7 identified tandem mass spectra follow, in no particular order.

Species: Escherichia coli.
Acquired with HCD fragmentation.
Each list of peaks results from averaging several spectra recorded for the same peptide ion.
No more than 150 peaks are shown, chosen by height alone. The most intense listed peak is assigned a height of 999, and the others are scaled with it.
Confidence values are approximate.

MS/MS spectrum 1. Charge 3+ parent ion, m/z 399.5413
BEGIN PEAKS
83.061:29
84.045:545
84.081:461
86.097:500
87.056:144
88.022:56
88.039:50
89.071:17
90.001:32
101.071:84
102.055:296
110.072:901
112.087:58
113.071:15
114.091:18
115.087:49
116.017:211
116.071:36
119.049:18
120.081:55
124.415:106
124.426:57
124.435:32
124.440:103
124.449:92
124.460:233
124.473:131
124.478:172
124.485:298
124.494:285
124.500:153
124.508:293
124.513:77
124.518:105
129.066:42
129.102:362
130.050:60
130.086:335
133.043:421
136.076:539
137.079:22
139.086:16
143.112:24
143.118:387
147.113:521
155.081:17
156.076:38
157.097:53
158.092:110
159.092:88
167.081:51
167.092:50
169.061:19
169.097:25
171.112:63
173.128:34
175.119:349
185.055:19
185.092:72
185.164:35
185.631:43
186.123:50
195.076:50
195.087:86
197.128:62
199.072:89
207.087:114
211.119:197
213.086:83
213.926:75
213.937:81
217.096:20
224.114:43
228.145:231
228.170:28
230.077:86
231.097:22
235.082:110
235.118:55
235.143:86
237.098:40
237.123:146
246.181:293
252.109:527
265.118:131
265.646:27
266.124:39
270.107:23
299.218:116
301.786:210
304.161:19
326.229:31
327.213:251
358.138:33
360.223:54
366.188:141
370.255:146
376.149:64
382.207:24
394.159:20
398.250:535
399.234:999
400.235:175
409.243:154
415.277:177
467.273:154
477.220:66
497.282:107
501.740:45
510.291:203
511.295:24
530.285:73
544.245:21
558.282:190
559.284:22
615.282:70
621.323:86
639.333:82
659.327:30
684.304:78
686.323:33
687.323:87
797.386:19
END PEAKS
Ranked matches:
1. ARVAC(+57.02)ETYVK	very high, 99%
Theoretical neutral mass: 1195.6019 Da; Residues the ladder does not order: A1-R2, A4-C5
Annotated peaks:
  84.045 immonium E-H2O
  84.081 immonium K-NH3
  102.055 immonium E
  112.087 immonium R-NH3
  129.102 y1-H2O
  130.086 y1-NH3
  133.043 immonium C(cam)
  136.076 immonium Y
  137.079 immonium Y isotope
  147.113 y1
  211.119 b2-NH3
  228.145 b2
  228.170 y2-H2O
  246.181 y2
  299.218 a3
  327.213 b3
  376.149 ETY-H2O internal
  394.159 ETY internal
  409.243 y3
  510.291 y4
  511.295 y4 isotope
  530.285 a5
  558.282 b5
  559.284 b5 isotope
  621.323 y5-H2O
  639.333 y5
  659.327 a6
  687.323 b6

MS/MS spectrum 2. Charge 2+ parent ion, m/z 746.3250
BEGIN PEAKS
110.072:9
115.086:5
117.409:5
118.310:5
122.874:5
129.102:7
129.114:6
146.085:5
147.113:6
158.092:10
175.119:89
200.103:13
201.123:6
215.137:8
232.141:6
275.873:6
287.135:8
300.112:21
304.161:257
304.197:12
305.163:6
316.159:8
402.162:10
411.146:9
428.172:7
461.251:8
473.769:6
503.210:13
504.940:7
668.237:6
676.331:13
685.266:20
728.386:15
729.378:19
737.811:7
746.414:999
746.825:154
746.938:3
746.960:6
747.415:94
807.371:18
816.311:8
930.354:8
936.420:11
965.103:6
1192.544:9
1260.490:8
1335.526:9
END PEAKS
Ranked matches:
1. C(+39.99)RQQEMNTQTGR	very high, 99%
Theoretical neutral mass: 1490.6354 Da; Residues the ladder does not order: C1-R2, Q9-T10
Annotated peaks:
  129.114 immonium R
  158.092 y1-NH3
  175.119 y1
  232.141 y2
  287.135 QTG internal
  300.112 b2
  316.159 y3-NH3
  411.146 b3-NH3
  428.172 b3
  461.251 y4
  668.237 b5-NH3
  676.331 y6
  685.266 b5
  737.811 precursor-NH3++
  807.371 y7
  816.311 b6
  930.354 b7
  936.420 y8
  1192.544 y10
  1260.490 b10

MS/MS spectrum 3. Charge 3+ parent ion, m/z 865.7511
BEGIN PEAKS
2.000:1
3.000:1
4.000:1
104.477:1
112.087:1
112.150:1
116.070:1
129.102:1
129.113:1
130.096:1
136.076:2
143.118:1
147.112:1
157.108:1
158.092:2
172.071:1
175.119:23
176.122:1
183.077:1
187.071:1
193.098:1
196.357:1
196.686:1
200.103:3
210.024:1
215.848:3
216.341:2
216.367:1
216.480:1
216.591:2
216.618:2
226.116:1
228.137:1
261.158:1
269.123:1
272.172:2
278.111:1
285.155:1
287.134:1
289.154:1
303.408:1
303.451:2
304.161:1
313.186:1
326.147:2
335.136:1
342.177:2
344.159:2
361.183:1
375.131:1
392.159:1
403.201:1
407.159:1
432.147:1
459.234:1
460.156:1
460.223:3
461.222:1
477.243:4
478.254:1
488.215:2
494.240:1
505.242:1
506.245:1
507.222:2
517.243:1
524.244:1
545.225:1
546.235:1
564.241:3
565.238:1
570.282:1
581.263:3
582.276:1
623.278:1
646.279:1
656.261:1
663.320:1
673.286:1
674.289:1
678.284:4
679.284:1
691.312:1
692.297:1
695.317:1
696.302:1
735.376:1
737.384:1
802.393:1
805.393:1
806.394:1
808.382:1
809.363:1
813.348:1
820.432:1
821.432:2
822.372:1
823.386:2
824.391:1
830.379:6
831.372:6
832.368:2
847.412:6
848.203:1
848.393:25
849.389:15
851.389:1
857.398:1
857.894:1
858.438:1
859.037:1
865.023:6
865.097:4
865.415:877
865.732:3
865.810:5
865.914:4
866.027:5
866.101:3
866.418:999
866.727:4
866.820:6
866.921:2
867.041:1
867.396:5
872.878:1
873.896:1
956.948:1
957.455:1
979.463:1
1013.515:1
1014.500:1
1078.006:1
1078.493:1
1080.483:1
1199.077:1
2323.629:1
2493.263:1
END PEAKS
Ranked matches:
1. AQLQEIAQTKAADM(+15.99)TGADIEAM(+15.99)TR	high, 90%
Theoretical neutral mass: 2594.2316 Da; Residues the ladder does not order: A1-Q2, A7-Q8, T9-M14, G16-A17, D18-I19, A21-T23
Annotated peaks:
  112.087 immonium R-NH3
  129.113 immonium R
  157.108 y1-H2O
  158.092 y1-NH3
  175.119 y1
  176.122 y1 isotope
  183.077 b2-NH3
  200.103 b2
  313.186 b3
  494.240 y4
  570.282 b5
  623.278 y5
  737.384 b7-NH3
  848.393 y16-H2O++
  851.389 y7
  857.398 y16++
  857.894 y16++ isotope
  858.438 y8-CH4SO
  956.948 y18++
  957.455 y18++ isotope
  979.463 y9
  1013.515 y19++
  1078.006 y20++
  1078.493 b21-NH3++
  1080.483 y10

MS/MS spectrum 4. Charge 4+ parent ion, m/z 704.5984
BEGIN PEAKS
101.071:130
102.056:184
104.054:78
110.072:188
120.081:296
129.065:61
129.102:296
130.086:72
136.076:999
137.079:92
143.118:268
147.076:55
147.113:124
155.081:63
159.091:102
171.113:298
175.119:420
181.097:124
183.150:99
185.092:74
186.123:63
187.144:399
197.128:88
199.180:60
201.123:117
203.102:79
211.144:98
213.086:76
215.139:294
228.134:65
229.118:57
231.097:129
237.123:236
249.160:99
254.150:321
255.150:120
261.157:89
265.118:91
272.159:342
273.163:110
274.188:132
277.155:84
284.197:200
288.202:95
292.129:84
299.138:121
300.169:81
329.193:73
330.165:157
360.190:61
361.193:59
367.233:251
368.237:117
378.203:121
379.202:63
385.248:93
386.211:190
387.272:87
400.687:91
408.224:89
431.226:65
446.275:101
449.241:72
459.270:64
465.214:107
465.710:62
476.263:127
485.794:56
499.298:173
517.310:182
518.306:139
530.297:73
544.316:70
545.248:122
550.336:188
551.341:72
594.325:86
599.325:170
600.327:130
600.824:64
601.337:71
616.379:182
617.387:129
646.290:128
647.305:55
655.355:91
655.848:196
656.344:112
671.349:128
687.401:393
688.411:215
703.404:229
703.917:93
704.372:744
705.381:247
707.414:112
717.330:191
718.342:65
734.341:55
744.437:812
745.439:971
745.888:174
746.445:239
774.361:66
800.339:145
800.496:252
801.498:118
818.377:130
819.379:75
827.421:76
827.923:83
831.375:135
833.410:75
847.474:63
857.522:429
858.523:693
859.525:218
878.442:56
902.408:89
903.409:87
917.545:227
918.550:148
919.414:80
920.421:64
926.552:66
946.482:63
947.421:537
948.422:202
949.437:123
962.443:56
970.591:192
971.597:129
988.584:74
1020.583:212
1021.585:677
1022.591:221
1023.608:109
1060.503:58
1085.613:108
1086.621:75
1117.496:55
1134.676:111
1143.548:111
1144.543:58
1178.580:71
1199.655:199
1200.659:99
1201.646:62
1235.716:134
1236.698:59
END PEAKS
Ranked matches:
1. C(+57.02)RIDTATELTYYQN(+0.98)DGILHYVIR	high, 95%
Theoretical neutral mass: 2814.3647 Da; Residues the ladder does not order: C1-D4, T10-N14, G16-I17
Annotated peaks:
  101.071 immonium Q
  102.056 immonium E
  110.072 immonium H
  136.076 immonium Y
  137.079 immonium Y isotope
  175.119 y1
  284.197 GIL internal
  288.202 y2
  299.138 b2-H2O
  330.165 IDT internal
  360.190 LTY-H2O internal
  378.203 LTY internal
  379.202 LTY internal isotope
  387.272 y3
  400.687 b7-H2O++
  465.214 b8-H2O++
  465.710 b8-NH3++
  485.794 y8++
  545.248 b4
  550.336 y4
  551.341 y4 isotope
  646.290 b5
  647.305 b5 isotope
  655.848 y11-H2O++
  656.344 y11-H2O++ isotope
  687.401 y5
  688.411 y5 isotope
  717.330 b6
  718.342 b6 isotope
  800.496 y6
  801.498 y6 isotope
  818.377 b7
  819.379 b7 isotope
  878.442 y14++
  947.421 b8
  948.422 b8 isotope
  949.437 b8 2nd isotope
  970.591 y8
  971.597 y8 isotope
  1060.503 b9
  1085.613 y9
  1086.621 y9 isotope
  1143.548 b10-H2O
  1144.543 b10-H2O isotope

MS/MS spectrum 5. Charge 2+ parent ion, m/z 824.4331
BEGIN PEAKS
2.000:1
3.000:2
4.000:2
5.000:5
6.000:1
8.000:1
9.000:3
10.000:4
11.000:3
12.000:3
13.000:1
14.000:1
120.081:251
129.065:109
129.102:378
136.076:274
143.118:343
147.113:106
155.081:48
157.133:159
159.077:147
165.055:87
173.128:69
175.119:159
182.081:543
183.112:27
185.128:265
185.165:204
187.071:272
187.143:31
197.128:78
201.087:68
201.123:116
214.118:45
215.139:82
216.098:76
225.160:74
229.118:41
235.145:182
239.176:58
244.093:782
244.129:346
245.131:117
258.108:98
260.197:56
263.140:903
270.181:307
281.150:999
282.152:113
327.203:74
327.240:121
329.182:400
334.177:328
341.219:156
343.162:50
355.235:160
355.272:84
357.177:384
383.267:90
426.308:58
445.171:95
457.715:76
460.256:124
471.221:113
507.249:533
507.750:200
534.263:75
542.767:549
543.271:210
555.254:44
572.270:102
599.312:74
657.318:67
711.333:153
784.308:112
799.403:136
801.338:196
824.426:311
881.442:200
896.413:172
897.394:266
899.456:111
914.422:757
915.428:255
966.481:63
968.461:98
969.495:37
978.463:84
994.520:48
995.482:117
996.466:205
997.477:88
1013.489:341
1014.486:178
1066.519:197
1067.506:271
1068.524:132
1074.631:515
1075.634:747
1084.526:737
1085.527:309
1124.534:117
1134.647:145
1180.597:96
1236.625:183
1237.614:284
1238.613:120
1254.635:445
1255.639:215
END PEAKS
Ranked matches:
1. DAGINTDNIVALGLVY	very high, 99%
Theoretical neutral mass: 1646.8516 Da; Residues the ladder does not order: D1-A2, D7-N8, L12-G13
Annotated peaks:
  129.065 AG internal
  136.076 immonium Y
  157.133 AL-CO internal
  159.077 a2
  182.081 y1
  185.128 AL internal
  187.071 b2
  216.098 a3
  244.093 b3
  263.140 y2-H2O
  270.181 GLV internal
  281.150 y2
  282.152 y2 isotope
  327.203 NIV internal
  329.182 a4
  341.219 VALG internal
  343.162 DNI internal
  355.235 ALGL internal
  357.177 b4
  383.267 LGLV internal
  445.171 NTDN internal
  471.221 b5
  572.270 b6
  784.308 b8-NH3
  801.338 b8
  824.426 precursor++
  896.413 b9-H2O
  897.394 b9-NH3
  914.422 b9
  915.428 b9 isotope
  995.482 b10-H2O
  996.466 b10-NH3
  997.477 b10-NH3 isotope
  1013.489 b10
  1014.486 b10 isotope
  1066.519 b11-H2O
  1067.506 b11-NH3
  1068.524 b11-NH3 isotope
  1084.526 b11
  1085.527 b11 isotope
  1236.625 b13-H2O
  1237.614 b13-NH3
  1238.613 b13-NH3 isotope
  1254.635 b13
  1255.639 b13 isotope

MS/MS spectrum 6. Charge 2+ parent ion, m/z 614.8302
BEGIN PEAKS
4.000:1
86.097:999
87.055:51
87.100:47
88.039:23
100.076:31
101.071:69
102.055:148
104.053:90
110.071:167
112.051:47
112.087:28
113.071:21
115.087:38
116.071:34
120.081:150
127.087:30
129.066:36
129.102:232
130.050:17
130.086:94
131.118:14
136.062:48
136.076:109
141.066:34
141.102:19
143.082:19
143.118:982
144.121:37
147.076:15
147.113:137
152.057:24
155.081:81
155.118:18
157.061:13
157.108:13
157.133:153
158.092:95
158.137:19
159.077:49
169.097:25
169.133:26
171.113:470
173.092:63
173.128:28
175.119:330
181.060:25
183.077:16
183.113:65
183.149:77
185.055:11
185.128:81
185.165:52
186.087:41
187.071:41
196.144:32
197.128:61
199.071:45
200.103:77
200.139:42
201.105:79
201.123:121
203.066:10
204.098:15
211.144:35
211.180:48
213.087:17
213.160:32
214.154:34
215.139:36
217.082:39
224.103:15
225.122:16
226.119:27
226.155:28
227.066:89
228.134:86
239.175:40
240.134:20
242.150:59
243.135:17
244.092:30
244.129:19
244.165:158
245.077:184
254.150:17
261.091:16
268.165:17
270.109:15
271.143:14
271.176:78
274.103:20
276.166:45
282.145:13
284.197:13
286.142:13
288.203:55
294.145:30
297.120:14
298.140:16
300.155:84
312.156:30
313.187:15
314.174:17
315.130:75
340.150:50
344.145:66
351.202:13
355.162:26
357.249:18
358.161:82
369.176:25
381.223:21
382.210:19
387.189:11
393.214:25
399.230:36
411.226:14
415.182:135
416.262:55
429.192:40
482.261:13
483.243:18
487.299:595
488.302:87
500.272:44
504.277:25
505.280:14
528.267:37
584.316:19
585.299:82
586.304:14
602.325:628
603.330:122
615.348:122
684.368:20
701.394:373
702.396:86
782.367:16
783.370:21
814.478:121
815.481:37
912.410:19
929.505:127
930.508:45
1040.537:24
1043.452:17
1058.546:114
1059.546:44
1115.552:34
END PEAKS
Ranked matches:
1. AVEDLVN(+0.98)AQIR	very high, 99%
Theoretical neutral mass: 1227.6459 Da; Residues the ladder does not order: A1-V2
Annotated peaks:
  86.097 immonium L/I
  87.100 immonium L/I isotope
  88.039 immonium D
  101.071 immonium Q
  102.055 immonium E
  112.087 immonium R-NH3
  143.118 a2
  144.121 a2 isotope
  157.108 y1-H2O
  158.092 y1-NH3
  159.077 N(+0.98)A-CO internal
  171.113 b2
  175.119 y1
  185.165 LV-CO internal
  187.071 N(+0.98)A internal
  200.103 AQ internal
  213.160 LV internal
  214.154 QI-CO internal
  217.082 ED-CO internal
  227.066 ED-H2O internal
  242.150 QI internal
  245.077 ED internal
  271.176 y2-NH3
  282.145 b3-H2O
  286.142 VN(+0.98)A internal
  288.203 y2
  300.155 b3
  313.187 AQI internal
  315.130 N(+0.98)AQ internal
  340.150 EDL-H2O internal
  344.145 VED internal
  351.202 y6++
  358.161 EDL internal
  387.189 a4
  399.230 LVN(+0.98)A internal
  415.182 b4
  416.262 y3
  487.299 y4
  488.302 y4 isotope
  500.272 a5
  528.267 b5
  585.299 y5-NH3
  586.304 y5-NH3 isotope
  602.325 y5
  603.330 y5 isotope
  684.368 y6-NH3
  701.394 y6
  702.396 y6 isotope
  814.478 y7
  815.481 y7 isotope
  929.505 y8
  930.508 y8 isotope
  1040.537 y9-H2O
  1058.546 y9
  1059.546 y9 isotope

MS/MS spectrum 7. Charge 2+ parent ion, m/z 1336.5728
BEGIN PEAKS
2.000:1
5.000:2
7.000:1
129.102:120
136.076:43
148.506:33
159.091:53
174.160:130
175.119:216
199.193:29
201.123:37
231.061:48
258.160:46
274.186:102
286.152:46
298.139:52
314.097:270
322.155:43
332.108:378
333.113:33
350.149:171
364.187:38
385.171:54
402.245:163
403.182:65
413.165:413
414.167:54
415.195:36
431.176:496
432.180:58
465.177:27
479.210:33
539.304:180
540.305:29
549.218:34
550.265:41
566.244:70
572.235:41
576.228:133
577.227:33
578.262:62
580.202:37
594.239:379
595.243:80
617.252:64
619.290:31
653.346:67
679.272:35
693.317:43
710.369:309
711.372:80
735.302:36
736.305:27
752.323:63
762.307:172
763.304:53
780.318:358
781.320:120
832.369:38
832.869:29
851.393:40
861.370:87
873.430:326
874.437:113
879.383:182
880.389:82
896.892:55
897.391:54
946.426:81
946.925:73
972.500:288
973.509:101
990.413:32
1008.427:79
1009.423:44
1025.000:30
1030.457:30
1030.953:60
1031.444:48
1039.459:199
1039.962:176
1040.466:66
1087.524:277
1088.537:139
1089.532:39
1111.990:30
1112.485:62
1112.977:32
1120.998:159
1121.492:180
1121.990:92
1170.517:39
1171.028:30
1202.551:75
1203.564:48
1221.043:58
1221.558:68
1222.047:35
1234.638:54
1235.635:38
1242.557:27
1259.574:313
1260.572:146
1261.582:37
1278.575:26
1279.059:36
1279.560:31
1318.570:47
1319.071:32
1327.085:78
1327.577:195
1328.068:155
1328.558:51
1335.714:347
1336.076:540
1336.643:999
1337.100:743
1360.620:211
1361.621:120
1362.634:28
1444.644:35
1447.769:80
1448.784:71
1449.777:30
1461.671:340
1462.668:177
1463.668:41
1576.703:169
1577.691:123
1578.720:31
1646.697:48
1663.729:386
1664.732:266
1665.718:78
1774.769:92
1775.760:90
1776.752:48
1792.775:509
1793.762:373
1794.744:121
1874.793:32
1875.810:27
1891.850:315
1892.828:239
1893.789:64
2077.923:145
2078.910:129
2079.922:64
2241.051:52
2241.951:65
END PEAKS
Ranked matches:
1. DDTVYWVESDTTGDDVYGN(+0.98)HQVR	very high, 99%
Theoretical neutral mass: 2671.1310 Da; Residues the ladder does not order: S9-N19
Annotated peaks:
  136.076 immonium Y
  159.091 immonium W
  175.119 y1
  201.123 TV internal
  231.061 b2
  258.160 WV-CO internal
  274.186 y2
  286.152 WV internal
  314.097 b3-H2O
  322.155 YW-CO internal
  332.108 b3
  333.113 b3 isotope
  350.149 YW internal
  364.187 TVY internal
  402.245 y3
  403.182 a4
  413.165 b4-H2O
  414.167 b4-H2O isotope
  415.195 WVE internal
  431.176 b4
  432.180 b4 isotope
  479.210 DTVY internal
  539.304 y4
  540.305 y4 isotope
  550.265 TVYW internal
  566.244 a5
  576.228 b5-H2O
  577.227 b5-H2O isotope
  578.262 YWVE internal
  594.239 b5
  595.243 b5 isotope
  752.323 a6
  762.307 b6-H2O
  763.304 b6-H2O isotope
  780.318 b6
  781.320 b6 isotope
  851.393 a7
  861.370 b7-H2O
  879.383 b7
  880.389 b7 isotope
  990.413 b8-H2O
  1008.427 b8
  1009.423 b8 isotope
  1030.953 y18-H2O++
  1031.444 y18-H2O++ isotope
  1112.485 y19-H2O++
  1112.977 y19-H2O++ isotope
  1242.557 y11-H2O
  1279.059 y22++
  1279.560 y22++ isotope
  1444.644 y13-H2O
  1646.697 y15-H2O
  1892.828 y17
  2241.951 y19